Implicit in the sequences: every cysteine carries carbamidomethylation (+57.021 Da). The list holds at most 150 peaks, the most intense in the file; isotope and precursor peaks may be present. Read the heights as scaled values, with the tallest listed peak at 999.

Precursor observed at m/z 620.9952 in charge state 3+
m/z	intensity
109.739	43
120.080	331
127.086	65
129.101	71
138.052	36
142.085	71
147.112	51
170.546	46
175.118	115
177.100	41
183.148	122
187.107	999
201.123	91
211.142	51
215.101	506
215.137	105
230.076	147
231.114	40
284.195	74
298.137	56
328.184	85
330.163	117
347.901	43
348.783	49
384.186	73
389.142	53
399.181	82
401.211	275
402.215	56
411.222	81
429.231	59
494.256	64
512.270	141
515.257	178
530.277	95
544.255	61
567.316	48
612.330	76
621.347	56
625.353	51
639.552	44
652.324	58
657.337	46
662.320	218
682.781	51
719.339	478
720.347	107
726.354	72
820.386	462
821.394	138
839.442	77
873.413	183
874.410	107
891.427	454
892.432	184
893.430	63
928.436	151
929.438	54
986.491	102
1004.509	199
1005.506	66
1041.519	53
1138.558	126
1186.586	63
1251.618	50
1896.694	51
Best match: DVLTDLSLIATGFNPER, very strong
Molecular formula: C82H133N21O28 | Monoisotopic mass: 1859.9629 Da | Error: +0.5 ppm | Cleavages seen: 13 of 16 | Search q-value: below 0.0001 | Taxon: Marchantia polymorpha | Precursor neutral mass: 1859.964 Da | Order taken from the database: D1-V2, S7-L8, P15-E16
Explained peaks:
ion	m/z
immonium F	120.080
y1	175.118
a2	187.107
internal LS	201.123
b2	215.101
internal LT	215.137
b3	328.184
internal LTD	330.163
y3-NH3	384.186
y3	401.211
y3 13C	402.215
b4-H2O	411.222
b4	429.231
y4	515.257
b5	544.255
b6	657.337
y5	662.320
y6	719.339
y6 13C	720.347
b7-H2O	726.354
y7	820.386
y7 13C	821.394
b8-H2O	839.442
y8-H2O	873.413
y8-H2O 13C	874.410
y8	891.427
y8 13C	892.432
y8 13C2	893.430
y9-H2O	986.491
y9	1004.509
y9 13C	1005.506

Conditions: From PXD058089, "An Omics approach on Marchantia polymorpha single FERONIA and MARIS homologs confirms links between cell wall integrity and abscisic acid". The material is from Marchantia polymorpha. Recorded for this sample: run type: fraction series; material: thallus with rhizoids; pooled conditions: Tak-1, Tak-2, Mpfer-1, Mpmri-1; extract: strong cation exchange fractionation; fraction: SCX fraction 8. Proteolytic enzyme: trypsin. For these measurements the instrument was Q Exactive Plus and fragmentation was done by HCD.